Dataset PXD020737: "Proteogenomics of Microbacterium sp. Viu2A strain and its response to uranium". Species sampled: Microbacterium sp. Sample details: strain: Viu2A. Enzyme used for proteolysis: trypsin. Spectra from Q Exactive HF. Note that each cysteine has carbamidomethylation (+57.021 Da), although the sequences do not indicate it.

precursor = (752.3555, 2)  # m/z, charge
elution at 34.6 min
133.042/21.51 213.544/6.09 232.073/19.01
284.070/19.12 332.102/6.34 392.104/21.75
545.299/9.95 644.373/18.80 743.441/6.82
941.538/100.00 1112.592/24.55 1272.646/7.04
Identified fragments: 941.538 y(9)+; 1112.592 y(11)+; 392.104 b(3)+; 133.042 a(1)+; 232.073 b(2)+; 644.373 y(6)+; 545.299 y(5)+; 1272.646 y(12)+; 743.441 y(7)+; 332.102 internal CGN
Possible identities:
1) CACGNPTVVATTPR 90%
Modifications: only the fixed ones; Mass error: -0.4 ppm; Matched intensity: 90%